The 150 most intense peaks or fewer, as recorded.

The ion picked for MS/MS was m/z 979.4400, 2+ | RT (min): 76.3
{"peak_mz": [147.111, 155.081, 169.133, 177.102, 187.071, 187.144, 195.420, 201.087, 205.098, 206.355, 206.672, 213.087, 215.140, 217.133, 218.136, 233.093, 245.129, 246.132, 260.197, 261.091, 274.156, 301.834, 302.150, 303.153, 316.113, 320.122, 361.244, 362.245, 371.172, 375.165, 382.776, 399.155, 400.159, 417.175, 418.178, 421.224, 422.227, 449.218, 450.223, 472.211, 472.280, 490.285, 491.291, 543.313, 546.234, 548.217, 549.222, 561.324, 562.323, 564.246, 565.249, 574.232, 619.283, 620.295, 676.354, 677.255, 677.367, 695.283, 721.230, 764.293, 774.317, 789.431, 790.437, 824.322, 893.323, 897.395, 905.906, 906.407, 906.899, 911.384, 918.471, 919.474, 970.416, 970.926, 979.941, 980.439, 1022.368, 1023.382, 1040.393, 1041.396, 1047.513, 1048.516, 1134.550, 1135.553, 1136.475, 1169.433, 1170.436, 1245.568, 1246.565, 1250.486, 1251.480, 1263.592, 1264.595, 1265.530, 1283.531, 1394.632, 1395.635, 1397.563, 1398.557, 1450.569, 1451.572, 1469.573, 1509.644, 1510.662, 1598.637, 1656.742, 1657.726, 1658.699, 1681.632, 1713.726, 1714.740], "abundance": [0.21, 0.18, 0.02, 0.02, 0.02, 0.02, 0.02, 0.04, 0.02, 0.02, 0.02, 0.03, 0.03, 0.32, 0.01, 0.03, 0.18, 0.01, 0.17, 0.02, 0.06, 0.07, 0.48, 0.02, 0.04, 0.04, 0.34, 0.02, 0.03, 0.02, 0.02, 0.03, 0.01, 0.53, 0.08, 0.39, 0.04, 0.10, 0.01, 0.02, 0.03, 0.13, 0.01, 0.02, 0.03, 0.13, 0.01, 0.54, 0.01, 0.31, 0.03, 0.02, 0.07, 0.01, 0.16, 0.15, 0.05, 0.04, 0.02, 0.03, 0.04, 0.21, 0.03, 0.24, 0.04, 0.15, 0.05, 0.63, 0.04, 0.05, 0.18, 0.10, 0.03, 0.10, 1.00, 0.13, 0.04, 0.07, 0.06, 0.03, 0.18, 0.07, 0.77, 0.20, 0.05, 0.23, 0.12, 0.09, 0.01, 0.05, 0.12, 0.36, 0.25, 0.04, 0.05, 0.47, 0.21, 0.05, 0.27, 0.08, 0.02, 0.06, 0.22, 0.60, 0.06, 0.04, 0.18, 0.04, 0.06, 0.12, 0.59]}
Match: FPGFDMESEELDAETLK
Estimated confidence: secure
PTMs: none; Formula: C86H128N18O32S; Calculated monoisotopic mass: 1956.8663 Da; Precursor mass error: -0.4 ppm; Explained intensity: 67%; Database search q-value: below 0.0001; From protein: Large ribosomal subunit protein uL18 C-terminal eukaryotes domain-containing protein (SMACR_05557, A0A8S8ZYM3); Organism: Sordaria macrospora; Observed mass: 1956.865 Da; Residues whose order the peaks leave open: none
Fragment ions: {"147.11": "y1", "260.20": "y2", "361.24": "y3", "490.29": "y4", "561.32": "y5", "676.35": "y6", "789.43": "y7", "918.47": "y8", "1047.51": "y9", "1134.55": "y10", "1263.59": "y11", "1394.63": "y12", "1509.64": "y13", "1656.74": "y14", "1713.73": "y15", "905.91": "y16++", "245.13": "b2", "302.15": "b3", "449.22": "b4", "564.25": "b5", "695.28": "b6", "824.32": "b7", "1040.39": "b9", "1169.43": "b10", "1397.56": "b12", "472.28": "y4-H2O", "543.31": "y5-H2O", "1245.57": "y11-H2O", "897.40": "y16-NH3++", "546.23": "b5-H2O", "1450.57": "b13-H2O", "217.13": "a2", "274.16": "a3", "421.22": "a4", "970.42": "p-H2O++", "970.93": "p-NH3++", "155.08": "internal PG", "177.10": "internal GF-CO", "187.07": "internal DA", "187.14": "internal TL-CO", "201.09": "internal AE", "205.10": "internal GF", "215.14": "internal TL", "233.09": "internal ME-CO", "261.09": "internal ME", "316.11": "internal DAE", "320.12": "internal GFD", "417.18": "internal PGFD", "548.22": "internal PGFDM", "677.26": "internal PGFDME", "218.14": "a2 isotope", "246.13": "b2 isotope", "303.15": "b3 isotope", "362.25": "y3 isotope", "418.18": "internal PGFD isotope", "422.23": "a4 isotope", "450.22": "b4 isotope", "491.29": "y4 isotope", "549.22": "internal PGFDM isotope", "562.32": "y5 isotope", "565.25": "b5 isotope", "790.44": "y7 isotope", "919.47": "y8 isotope", "1041.40": "b9 isotope", "1048.52": "y9 isotope", "1135.55": "y10 isotope", "1170.44": "b10 isotope", "1246.57": "y11-H2O isotope", "1264.60": "y11 isotope", "1395.64": "y12 isotope", "1451.57": "b13-H2O isotope"}

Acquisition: The sample was taken from Sordaria macrospora. Sample details: strain: R19027 (wild type); genotype: wild type; genome: PRJNA391581; material: mycelium; time: 7 days; medium: BMM liquid medium; method: trypsin digestion, pH 8. Digestion enzyme: trypsin.